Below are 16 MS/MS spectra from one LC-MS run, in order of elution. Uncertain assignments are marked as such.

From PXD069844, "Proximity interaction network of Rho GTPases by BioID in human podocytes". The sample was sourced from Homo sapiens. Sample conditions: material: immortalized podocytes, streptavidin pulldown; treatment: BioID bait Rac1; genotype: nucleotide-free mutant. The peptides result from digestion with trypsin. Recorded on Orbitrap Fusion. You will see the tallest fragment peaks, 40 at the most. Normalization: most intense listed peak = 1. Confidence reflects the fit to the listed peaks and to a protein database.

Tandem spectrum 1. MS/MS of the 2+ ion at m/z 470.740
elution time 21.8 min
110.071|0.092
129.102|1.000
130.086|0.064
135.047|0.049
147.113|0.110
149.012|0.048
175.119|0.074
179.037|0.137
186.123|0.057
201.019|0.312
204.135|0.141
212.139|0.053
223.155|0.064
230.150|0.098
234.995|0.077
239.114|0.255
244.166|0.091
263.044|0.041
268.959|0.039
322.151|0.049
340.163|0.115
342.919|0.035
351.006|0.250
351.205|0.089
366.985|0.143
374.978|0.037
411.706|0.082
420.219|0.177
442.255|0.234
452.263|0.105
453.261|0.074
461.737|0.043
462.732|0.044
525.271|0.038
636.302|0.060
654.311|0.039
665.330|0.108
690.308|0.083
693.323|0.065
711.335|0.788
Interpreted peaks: 147.113 [y1 +K], 204.135 [y2 +G], 351.205 [y3 +F], 525.271 [y5 +SS], 654.311 [y6 +T[Formyl]], 711.335 [y7 +G], 420.219 [y8(2+) +K], 230.150 [b2 +TK], 129.102 [y1-H2O], 130.086 [y1-NH3], 186.123 [y2-H2O], 636.302 [y6-H2O], 693.323 [y7-H2O], 411.706 [y8-NH3(2+)], 212.139 [b2-H2O], 461.737 [p-H2O(2+)]
First choice: TKGT[Formyl]SSFGK, 55%; TKGTS[Formyl]SFGK, 15%; TKGTSS[Formyl]FGK, 15%
The doubt is over which residue is modified.
Protein's organism: Homo sapiens
Measured neutral mass: 939.465 Da

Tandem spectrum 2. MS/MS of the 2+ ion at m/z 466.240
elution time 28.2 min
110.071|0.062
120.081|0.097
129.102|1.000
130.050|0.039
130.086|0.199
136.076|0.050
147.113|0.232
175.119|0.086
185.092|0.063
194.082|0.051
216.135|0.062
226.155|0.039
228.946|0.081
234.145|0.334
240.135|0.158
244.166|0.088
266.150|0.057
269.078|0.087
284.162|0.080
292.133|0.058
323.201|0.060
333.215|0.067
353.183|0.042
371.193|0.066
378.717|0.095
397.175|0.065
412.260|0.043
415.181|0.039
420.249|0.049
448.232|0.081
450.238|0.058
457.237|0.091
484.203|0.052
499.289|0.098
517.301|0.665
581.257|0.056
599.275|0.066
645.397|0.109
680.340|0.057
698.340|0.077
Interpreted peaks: 147.113 [y1 +K], 234.145 [y2 +S], 333.215 [y3 +V], 420.249 [y4 +S], 517.301 [y5 +P], 645.397 [y6 +K], 323.201 [y6(2+)], 415.181 [b3 +[Formyl]-EEK], 599.275 [b5 +PS], 698.340 [b6 +V], 129.102 [y1-H2O], 130.086 [y1-NH3], 216.135 [y2-H2O], 499.289 [y5-H2O], 378.717 [y7-H2O(2+)], 269.078 [b2-H2O], 397.175 [b3-H2O], 581.257 [b5-H2O], 680.340 [b6-H2O], 130.050 [a1], 457.237 [p-H2O(2+)], 185.092 [int PS], 226.155 [int KP], 266.150 [int PSV-H2O], 284.162 [int PSV], 371.193 [int PSVS], 412.260 [int KPSV]
First choice: [Formyl]-EEKPSVSK, 85%
Backbone bonds with an ion: 6 of 7
Protein's organism: Homo sapiens
Measured neutral mass: 930.465 Da

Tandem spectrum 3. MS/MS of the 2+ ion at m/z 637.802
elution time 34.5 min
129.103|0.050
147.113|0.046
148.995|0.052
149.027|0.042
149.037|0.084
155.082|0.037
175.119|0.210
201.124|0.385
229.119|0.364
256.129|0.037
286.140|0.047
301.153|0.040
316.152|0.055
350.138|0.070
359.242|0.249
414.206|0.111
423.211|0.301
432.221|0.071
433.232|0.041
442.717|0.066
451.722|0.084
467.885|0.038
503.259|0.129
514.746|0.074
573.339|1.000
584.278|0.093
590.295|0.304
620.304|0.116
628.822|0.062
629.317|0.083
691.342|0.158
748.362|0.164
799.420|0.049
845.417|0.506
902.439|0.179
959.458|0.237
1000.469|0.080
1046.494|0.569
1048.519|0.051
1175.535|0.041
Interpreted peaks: 175.119 [y1 +R], 432.221 [y4 +AS[Formyl]A], 503.259 [y5 +A], 590.295 [y6 +S], 691.342 [y7 +T], 748.362 [y8 +G], 845.417 [y9 +P], 423.211 [y9(2+)], 902.439 [y10 +G], 451.722 [y10(2+)], 959.458 [y11 +G], 1046.494 [y12 +S], 1175.535 [y13 +E], 229.119 [b2 +VE], 316.152 [b3 +S], 414.206 [y4-H2O], 442.717 [y10-H2O(2+)], 514.746 [y12-H2O(2+)], 201.124 [a2], 155.082 [int GP], 256.129 [int PGT]
First choice: VESGGPGTSAAS[Formyl]AR, 85%
Backbone bonds with an ion: 11 of 13
Protein's organism: Homo sapiens
Measured neutral mass: 1273.589 Da

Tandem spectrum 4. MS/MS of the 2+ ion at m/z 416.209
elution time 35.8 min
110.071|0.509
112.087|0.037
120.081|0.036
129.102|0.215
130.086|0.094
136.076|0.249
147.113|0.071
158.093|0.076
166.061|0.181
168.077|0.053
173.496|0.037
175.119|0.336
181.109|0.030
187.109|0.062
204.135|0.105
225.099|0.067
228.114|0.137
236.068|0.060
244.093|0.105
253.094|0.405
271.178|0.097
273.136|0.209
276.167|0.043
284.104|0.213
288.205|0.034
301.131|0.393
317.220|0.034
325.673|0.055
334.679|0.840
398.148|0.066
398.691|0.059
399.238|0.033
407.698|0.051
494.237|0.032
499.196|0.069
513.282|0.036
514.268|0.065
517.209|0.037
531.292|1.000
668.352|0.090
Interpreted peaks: 175.119 [y1 +R], 288.205 [y2 +L], 531.292 [y5 +DGA], 668.352 [y6 +H], 334.679 [y6(2+)], 301.131 [b2 +YH], 158.093 [y1-NH3], 271.178 [y2-NH3], 399.238 [y4-NH3], 513.282 [y5-H2O], 514.268 [y5-NH3], 325.673 [y6-H2O(2+)], 398.148 [b3-H2O], 273.136 [a2], 407.698 [p-NH3(2+)], 225.099 [int HD-CO], 244.093 [int DGA], 253.094 [int HD], 110.071 [imm H], 112.087 [imm R-NH3], 136.076 [imm Y]
First choice: YHDGALR, 95%
Backbone bonds with an ion: 4 of 6
Protein's organism: Homo sapiens
Measured neutral mass: 830.403 Da

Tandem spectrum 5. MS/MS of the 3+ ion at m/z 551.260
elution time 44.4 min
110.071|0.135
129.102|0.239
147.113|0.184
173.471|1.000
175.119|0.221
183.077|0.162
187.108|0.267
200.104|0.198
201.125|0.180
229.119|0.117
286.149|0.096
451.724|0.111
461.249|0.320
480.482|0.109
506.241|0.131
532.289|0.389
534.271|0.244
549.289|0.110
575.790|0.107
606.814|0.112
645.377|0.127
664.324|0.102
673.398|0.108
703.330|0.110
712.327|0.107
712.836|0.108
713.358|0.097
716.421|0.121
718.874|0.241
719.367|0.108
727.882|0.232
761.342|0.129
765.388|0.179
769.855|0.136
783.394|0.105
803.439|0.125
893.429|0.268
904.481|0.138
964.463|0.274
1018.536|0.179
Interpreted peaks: 147.113 [y1 +K], 549.289 [y5], 664.324 [y6 +D], 893.429 [y8 +TQ], 964.463 [y9 +A], 575.790 [y10(2+) +K[Carboxymethyl]], 712.327 [y13(2+) +GTD], 769.855 [y14(2+) +D], 229.119 [b2 +ID], 129.102 [y1-H2O], 703.330 [y13-H2O(2+)], 761.342 [y14-NH3(2+)], 201.125 [a2]
First choice: IDGTDK[Carboxymethyl]ATQDSDTVK, 75%
Measured neutral mass: 1650.758 Da

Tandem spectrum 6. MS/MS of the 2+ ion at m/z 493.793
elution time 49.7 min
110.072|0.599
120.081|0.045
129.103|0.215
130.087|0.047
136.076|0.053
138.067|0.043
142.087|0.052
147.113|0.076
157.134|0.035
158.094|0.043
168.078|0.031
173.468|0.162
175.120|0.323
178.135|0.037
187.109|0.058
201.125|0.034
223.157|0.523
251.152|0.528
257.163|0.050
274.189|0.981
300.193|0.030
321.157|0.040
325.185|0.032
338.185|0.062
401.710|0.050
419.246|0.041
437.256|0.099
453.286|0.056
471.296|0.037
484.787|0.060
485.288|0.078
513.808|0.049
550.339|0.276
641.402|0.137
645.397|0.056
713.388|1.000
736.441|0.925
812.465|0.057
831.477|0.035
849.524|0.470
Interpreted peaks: 175.120 [y1 +R], 338.185 [y2 +Y], 736.441 [y5 +K[Carboxymethyl]IV], 849.524 [y6 +L], 251.152 [b2 +HL], 437.256 [b3 +K[Carboxymethyl]], 550.339 [b4 +I], 812.465 [b6 +VY], 158.094 [y1-NH3], 321.157 [y2-NH3], 419.246 [b3-H2O], 223.157 [a2], 484.787 [p-H2O(2+)], 300.193 [int LK[Carboxymethyl]], 110.072 [imm H], 136.076 [imm Y]
First choice: HLK[Carboxymethyl]IVYR, 75%
Measured neutral mass: 985.571 Da

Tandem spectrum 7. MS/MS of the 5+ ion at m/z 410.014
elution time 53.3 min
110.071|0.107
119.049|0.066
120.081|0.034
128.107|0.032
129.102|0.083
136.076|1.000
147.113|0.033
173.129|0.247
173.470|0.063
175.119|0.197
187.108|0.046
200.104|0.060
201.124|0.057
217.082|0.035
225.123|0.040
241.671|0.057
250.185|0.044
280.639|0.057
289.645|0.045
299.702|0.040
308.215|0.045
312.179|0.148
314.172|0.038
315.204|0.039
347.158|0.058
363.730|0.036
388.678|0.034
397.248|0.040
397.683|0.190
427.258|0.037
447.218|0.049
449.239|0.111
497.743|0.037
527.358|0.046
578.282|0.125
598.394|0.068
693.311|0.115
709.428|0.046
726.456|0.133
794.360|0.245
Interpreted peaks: 175.119 [y1 +R], 312.179 [y2 +H], 449.239 [y3 +H], 225.123 [y3(2+)], 578.282 [y4 +E], 289.645 [y4(2+)], 693.311 [y5 +D], 347.158 [y5(2+)], 794.360 [y6 +T], 397.683 [y6(2+)], 447.218 [y7(2+) +V], 497.743 [y8(2+) +T], 315.204 [b2 +K[Carboxymethyl]K], 527.358 [b4 +VL], 598.394 [b5 +A], 299.702 [b5(2+)], 726.456 [b6 +Q], 363.730 [b6(2+)], 280.639 [y4-H2O(2+)], 388.678 [y6-H2O(2+)], 397.248 [b3-NH3], 709.428 [b6-NH3], 173.129 [int TV-CO], 200.104 [int AQ], 201.124 [int TV], 217.082 [int TD], 110.071 [imm H], 136.076 [imm Y]
First choice: K[Carboxymethyl]KVLAQYYTVTDEHHR, 45%; KK[Carboxymethyl]VLAQYYTVTDEHHR, 30%
The doubt is over which residue is modified.
Measured neutral mass: 2045.034 Da

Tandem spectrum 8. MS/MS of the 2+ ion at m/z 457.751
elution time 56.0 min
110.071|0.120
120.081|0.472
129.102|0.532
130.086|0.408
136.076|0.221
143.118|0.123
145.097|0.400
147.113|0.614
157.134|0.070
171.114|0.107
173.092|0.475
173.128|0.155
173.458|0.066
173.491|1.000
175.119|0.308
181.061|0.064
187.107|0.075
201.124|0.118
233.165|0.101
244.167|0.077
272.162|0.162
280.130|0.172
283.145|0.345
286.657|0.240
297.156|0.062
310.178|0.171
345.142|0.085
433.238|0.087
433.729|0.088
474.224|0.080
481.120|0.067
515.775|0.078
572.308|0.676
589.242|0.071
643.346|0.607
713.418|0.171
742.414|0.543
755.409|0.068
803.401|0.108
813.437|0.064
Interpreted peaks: 147.113 [y1 +K], 572.308 [y5], 286.657 [y5(2+)], 643.346 [y6 +A], 742.414 [y7 +V], 173.092 [b2 +TA], 272.162 [b3 +V], 129.102 [y1-H2O], 130.086 [y1-NH3], 145.097 [a2], 244.167 [a3], 143.118 [int AV-CO], 171.114 [int AV], 297.156 [int PAQ]
First choice: TAVAPAQEK, 99%
Backbone bonds with an ion: 4 of 8
Protein's organism: Homo sapiens
Measured neutral mass: 913.487 Da

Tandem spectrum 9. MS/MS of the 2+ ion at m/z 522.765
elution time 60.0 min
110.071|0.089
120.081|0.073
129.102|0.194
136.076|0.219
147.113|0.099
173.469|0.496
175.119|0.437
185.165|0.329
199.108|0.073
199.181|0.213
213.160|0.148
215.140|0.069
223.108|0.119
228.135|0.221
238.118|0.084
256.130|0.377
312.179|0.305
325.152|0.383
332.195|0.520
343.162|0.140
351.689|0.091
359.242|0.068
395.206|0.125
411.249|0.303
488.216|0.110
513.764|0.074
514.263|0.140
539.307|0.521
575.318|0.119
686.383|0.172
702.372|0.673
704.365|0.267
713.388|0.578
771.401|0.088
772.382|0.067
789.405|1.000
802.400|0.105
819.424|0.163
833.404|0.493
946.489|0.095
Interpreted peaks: 175.119 [y1 +R], 312.179 [y2 +H], 411.249 [y3 +V], 539.307 [y4 +Q], 702.372 [y5 +Y], 351.689 [y5(2+)], 789.405 [y6 +S], 395.206 [y6(2+)], 256.130 [b2 +[Formyl]-NL], 343.162 [b3 +S], 772.382 [y6-NH3], 238.118 [b2-H2O], 325.152 [b3-H2O], 488.216 [b4-H2O], 228.135 [a2], 513.764 [p-H2O(2+)], 110.071 [imm H], 136.076 [imm Y]
First choice: [Formyl]-NLSYQVHR, 90%
Backbone bonds with an ion: 6 of 7
Protein's organism: Homo sapiens
Measured neutral mass: 1043.515 Da

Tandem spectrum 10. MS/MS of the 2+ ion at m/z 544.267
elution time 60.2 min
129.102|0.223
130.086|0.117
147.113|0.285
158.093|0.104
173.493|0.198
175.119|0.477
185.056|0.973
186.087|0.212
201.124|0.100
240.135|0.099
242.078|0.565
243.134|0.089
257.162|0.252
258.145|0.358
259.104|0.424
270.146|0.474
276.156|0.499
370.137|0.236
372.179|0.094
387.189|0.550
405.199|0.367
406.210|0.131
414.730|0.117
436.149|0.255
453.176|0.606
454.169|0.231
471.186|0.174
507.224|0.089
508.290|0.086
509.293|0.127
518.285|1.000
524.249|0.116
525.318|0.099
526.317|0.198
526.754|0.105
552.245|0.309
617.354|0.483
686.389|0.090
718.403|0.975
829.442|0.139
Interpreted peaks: 147.113 [y1 +K], 276.156 [y2 +E], 405.199 [y3 +E], 518.285 [y4 +I], 617.354 [y5 +V], 718.403 [y6 +T], 185.056 [b2 +SN[Ammonia-loss]], 242.078 [b3 +G], 370.137 [b4 +Q], 471.186 [b5 +T], 129.102 [y1-H2O], 130.086 [y1-NH3], 258.145 [y2-H2O], 387.189 [y3-H2O], 829.442 [y7-NH3], 414.730 [y7-H2O(2+)], 453.176 [b5-H2O], 552.245 [b6-H2O], 158.093 [int GQ-CO], 186.087 [int GQ], 201.124 [int TV], 243.134 [int IE], 372.179 [int IEE]
First choice: SN[Ammonia-loss]GQTVIEEK, 75%
Measured neutral mass: 1086.519 Da

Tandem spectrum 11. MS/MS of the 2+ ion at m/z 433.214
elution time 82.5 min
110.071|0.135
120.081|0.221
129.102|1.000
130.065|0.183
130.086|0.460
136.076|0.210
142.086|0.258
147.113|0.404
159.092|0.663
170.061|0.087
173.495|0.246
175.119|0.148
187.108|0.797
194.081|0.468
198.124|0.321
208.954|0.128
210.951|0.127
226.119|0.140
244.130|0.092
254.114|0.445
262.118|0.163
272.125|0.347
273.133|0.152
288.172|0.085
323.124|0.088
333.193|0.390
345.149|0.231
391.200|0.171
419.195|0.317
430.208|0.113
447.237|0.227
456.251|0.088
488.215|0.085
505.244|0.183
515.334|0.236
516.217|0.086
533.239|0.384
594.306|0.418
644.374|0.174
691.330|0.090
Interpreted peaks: 147.113 [y1 +K], 333.193 [y2 +W], 447.237 [y4 +GG], 594.306 [y5 +F], 272.125 [b3 +[Formyl]-GSV], 419.195 [b4 +F], 533.239 [b6 +GG], 129.102 [y1-H2O], 130.086 [y1-NH3], 430.208 [y4-NH3], 254.114 [b3-H2O], 244.130 [a3], 391.200 [a4], 505.244 [a6], 187.108 [int SV], 262.118 [int FGG], 120.081 [imm F], 159.092 [imm W]
First choice: [Formyl]-GSVFGGWK, 75%; GS[Formyl]VFGGWK, 10%
The doubt is over which residue is modified.
Protein's organism: Homo sapiens
Measured neutral mass: 864.413 Da

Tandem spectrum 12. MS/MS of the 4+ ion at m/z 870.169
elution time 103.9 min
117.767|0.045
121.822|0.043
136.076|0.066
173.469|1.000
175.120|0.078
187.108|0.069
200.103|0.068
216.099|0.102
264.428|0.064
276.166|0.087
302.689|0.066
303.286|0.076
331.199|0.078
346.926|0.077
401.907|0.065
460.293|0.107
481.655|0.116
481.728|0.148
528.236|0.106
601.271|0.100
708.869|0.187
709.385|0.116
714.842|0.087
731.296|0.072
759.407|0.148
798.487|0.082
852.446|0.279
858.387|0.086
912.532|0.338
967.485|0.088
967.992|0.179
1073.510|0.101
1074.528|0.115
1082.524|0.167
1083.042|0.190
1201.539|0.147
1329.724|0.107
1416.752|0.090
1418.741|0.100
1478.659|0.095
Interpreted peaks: 175.120 [y1 +R], 276.166 [y2 +T], 460.293 [y4 +AL], 798.487 [y7 +PLQ], 912.532 [y9 +GG], 1329.724 [y13], 1416.752 [y14 +S], 708.869 [y14(2+)], 759.407 [y15(2+) +T], 852.446 [y16(2+) +W], 967.485 [y18(2+) +TE], 1082.524 [y20(2+) +TE], 858.387 [b7], 1201.539 [b11], 601.271 [b11(2+)], 1073.510 [y20-H2O(2+)], 528.236 [b9-H2O(2+)], 200.103 [int QA], 216.099 [int QS], 136.076 [imm Y], 967.992 [y18(2+) M+1]
First choice: VEHNQSYSQAGITETEWTSGSSK[Carboxymethyl]GGPLQALTR, 35%
Measured neutral mass: 3476.647 Da

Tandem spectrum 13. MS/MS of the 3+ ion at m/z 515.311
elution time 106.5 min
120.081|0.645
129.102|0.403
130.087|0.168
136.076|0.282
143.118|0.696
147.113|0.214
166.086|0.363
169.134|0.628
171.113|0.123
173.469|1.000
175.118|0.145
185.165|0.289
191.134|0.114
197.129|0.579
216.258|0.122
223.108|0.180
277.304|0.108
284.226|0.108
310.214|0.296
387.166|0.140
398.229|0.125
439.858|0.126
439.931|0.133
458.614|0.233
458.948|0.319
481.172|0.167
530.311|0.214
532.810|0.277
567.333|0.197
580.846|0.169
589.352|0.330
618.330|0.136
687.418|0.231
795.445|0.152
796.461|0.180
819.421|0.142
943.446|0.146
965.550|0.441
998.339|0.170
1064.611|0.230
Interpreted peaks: 147.113 [y1 +K], 567.333 [y4 +HPK[Carboxymethyl]], 795.445 [y6 +LD], 398.229 [y6(2+)], 965.550 [y8 +GL], 1064.611 [y9 +V], 532.810 [y9(2+)], 589.352 [y10(2+) +L], 687.418 [y12(2+) +PV], 458.614 [y12(3+)], 171.113 [b2 +GI], 129.102 [y1-H2O], 130.087 [y1-NH3], 580.846 [y10-NH3(2+)], 143.118 [a2], 310.214 [int IPV], 458.948 [y12(3+) M+1]
First choice: GIPVLVGLLDHPK[Carboxymethyl]K, 70%
Measured neutral mass: 1542.911 Da

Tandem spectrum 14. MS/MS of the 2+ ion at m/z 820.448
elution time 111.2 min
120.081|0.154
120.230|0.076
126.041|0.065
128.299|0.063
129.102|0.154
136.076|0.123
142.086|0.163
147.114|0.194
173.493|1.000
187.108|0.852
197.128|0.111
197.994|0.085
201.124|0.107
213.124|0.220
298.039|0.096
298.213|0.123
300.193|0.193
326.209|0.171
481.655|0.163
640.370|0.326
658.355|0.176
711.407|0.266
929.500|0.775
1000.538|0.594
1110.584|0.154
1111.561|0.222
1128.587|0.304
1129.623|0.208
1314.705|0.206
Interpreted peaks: 147.114 [y1 +K], 1000.538 [y9], 1314.705 [y12 +EKG], 142.086 [b1 +[Formyl]-L], 213.124 [b2 +A], 326.209 [b3 +I], 640.370 [b6 +EKG], 129.102 [y1-H2O], 298.213 [a3]
First choice: [Formyl]-LAIEKGEQPISADLK, 35%
Measured neutral mass: 1638.881 Da

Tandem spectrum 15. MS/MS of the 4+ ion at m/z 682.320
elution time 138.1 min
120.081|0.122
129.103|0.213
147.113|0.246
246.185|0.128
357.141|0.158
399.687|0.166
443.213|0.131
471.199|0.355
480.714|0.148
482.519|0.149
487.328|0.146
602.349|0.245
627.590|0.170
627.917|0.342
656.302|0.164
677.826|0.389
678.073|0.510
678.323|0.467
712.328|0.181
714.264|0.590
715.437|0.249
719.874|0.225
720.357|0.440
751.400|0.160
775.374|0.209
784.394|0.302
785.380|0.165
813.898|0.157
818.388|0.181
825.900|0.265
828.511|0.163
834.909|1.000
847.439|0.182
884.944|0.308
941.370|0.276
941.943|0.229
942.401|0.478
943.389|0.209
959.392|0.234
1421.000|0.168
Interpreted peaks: 147.113 [y1 +K], 246.185 [y2 +V], 487.328 [y4 +QL], 602.349 [y5 +D], 715.437 [y6 +L], 828.511 [y7 +L], 784.394 [y13(2+)], 834.909 [y14(2+) +T], 941.943 [y16(2+) +DV], 785.380 [y20(3+)], 959.392 [b8], 129.103 [y1-H2O], 775.374 [y13-H2O(2+)], 825.900 [y14-H2O(2+)], 714.264 [b6-NH3], 357.141 [b6-H2O(2+)], 941.370 [b8-H2O], 471.199 [b8-H2O(2+)], 677.826 [p-H2O(4+)], 678.073 [p-NH3(4+)], 443.213 [int DLDV], 678.323 [p-NH3(4+) M+1]
First choice: QEDKDDLDVTELTNEDLLDQLVK with a calcium ion in place of two protons (+37.947 Da) (unlocalised), 90%
Protein's organism: Homo sapiens
Measured neutral mass: 2725.251 Da

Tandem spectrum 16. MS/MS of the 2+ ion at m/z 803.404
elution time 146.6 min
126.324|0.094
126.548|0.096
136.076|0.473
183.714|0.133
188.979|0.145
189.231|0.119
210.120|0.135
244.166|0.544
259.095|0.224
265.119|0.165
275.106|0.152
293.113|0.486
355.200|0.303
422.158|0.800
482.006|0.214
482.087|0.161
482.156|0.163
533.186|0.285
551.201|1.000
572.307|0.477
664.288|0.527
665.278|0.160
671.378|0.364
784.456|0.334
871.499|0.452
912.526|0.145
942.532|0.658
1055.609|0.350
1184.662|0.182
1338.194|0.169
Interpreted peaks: 244.166 [y2 +PK], 572.307 [y5 +AEQ], 671.378 [y6 +V], 784.456 [y7 +L], 871.499 [y8 +S], 942.532 [y9 +A], 1055.609 [y10 +I], 1184.662 [y11 +E], 293.113 [b2 +[Formyl]-TY], 422.158 [b3 +E], 551.201 [b4 +E], 664.288 [b5 +I], 355.200 [y3-NH3], 275.106 [b2-H2O], 533.186 [b4-H2O], 265.119 [a2], 259.095 [int EE], 136.076 [imm Y]
First choice: [Formyl]-TYEEIASLVAEQPK, 90%
Backbone bonds with an ion: 9 of 13
Protein's organism: Homo sapiens
Measured neutral mass: 1604.793 Da